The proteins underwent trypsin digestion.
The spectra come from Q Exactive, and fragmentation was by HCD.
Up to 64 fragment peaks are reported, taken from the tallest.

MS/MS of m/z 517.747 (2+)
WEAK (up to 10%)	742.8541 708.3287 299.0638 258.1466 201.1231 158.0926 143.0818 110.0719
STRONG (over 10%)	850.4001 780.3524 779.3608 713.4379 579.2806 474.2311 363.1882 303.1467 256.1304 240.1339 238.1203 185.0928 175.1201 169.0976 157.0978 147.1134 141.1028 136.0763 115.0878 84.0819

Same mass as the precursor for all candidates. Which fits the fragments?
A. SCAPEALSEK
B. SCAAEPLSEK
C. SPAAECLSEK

Choice C (SPAAECLSEK). Matched b and y ions per candidate: 3 for A, 3 for B and 9 for C.

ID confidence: almost certain
Fragment annotation: 84.0819 is imm. K-NH3, 115.0878 is internal AA-CO, 141.1028 is internal PA-CO, 143.0818 is internal AA, 147.1134 is y1, 157.0978 is a2, 169.0976 is internal PA, 185.0928 is b2, 201.1231 is internal LS, 238.1203 is b3-H2O, 240.1339 is internal PAA, 256.1304 is b3, 258.1466 is y2-H2O, 363.1882 is y3, 474.2311 is y9++, 579.2806 is y5, 708.3287 is y6, 779.3608 is y7, 850.4001 is y8